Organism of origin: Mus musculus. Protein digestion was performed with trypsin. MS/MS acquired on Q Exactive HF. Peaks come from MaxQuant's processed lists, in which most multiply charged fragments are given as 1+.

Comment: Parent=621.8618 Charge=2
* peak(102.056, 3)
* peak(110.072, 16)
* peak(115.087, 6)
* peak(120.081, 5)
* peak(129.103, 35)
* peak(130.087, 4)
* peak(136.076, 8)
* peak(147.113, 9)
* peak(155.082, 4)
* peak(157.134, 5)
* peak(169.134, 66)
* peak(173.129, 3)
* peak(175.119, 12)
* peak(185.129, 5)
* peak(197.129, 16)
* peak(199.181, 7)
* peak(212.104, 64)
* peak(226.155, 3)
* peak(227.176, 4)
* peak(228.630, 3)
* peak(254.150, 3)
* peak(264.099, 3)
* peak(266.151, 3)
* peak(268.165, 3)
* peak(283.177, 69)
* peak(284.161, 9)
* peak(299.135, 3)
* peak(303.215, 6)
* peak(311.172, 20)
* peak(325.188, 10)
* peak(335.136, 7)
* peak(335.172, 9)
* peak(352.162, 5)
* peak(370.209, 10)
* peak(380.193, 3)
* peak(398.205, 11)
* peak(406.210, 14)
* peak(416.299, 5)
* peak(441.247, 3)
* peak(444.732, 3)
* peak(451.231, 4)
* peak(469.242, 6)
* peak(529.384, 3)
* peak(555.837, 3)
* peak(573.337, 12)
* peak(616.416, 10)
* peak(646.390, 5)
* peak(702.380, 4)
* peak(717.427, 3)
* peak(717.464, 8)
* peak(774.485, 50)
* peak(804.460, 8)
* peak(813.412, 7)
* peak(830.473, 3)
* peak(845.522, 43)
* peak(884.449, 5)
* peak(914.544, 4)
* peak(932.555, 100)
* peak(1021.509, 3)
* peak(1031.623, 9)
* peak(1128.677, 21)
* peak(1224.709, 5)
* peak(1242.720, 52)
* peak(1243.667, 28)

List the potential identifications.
{"GGPVSAGTSILRK": "firm, 99%"}

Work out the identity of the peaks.
y1 147.113, y2 303.215, y3 416.299, y4 529.384, y5 616.416, y6 717.464, y7 774.485, y8 845.522, y9 932.555, y10 1031.623, y11 1128.677, b3 212.104, b4 311.172, b5 398.205, b6 469.242, y1-18 129.103, y1-17 130.087, y9-18 914.544, y11-18^2 555.837, b5-18 380.193, b6-18 451.231, a4 283.177, a5 370.209, a6 441.247, prec 1242.720, GP internal 155.082, PV-28 internal 169.134, PV internal 197.129, IL-28 internal 199.181, IL internal 227.176, GPV internal 254.150, PVS-18 internal 266.151, PVS internal 284.161

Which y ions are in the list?
y1, y2, y3, y4, y5, y6, y7, y8, y9, y10 and y11.